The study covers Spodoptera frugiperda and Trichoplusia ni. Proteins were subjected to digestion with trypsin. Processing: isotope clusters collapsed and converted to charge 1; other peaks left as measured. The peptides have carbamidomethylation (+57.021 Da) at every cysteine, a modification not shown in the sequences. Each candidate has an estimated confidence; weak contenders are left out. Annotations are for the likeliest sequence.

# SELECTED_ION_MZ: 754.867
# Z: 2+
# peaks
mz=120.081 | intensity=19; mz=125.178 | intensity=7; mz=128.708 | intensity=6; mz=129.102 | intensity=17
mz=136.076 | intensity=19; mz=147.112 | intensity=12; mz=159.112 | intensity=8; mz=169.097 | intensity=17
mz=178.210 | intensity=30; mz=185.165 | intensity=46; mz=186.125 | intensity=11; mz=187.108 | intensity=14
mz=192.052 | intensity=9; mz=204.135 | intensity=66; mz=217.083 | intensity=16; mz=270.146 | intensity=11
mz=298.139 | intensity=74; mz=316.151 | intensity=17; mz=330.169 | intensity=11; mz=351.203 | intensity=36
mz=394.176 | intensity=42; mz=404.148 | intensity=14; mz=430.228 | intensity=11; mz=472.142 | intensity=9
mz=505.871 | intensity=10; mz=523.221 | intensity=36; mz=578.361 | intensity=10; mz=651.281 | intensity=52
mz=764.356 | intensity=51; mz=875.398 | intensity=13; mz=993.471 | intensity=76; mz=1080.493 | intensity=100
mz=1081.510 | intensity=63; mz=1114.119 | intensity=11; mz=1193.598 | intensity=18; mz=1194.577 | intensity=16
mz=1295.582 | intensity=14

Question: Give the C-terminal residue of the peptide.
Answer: Lysine [K].

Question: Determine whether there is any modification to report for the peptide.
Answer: No modifications to list.

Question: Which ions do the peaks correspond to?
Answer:
- 147.11: y1 +K
- 394.18: y3 +CS
- 523.22: y4 +E
- 651.28: y5 +Q
- 764.36: y6 +L
- 993.47: y8 +TQ
- 1080.49: y9 +S
- 1193.60: y10 +L
- 187.11: b2 +VS
- 316.15: b3 +E
- 129.10: y1-H2O
- 875.40: y7-NH3
- 169.10: b2-H2O
- 298.14: b3-H2O
- 159.11: a2
- 217.08: int SE
- 330.17: int SEL
- 430.23: int LSTQ

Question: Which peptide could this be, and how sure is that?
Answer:
  VSELSTQLQECSK 99%

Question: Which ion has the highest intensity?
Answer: m/z: 1080.493 | Ion: y9 | Description: the last 9 residues (STQLQECSK), charge 1+

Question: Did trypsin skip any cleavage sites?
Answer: None present.

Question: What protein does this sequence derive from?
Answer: Uncharacterized protein LOC113499974 (LOC113499974, A0A7E5W6Y0, Trichoplusia ni), residues 39 to 51.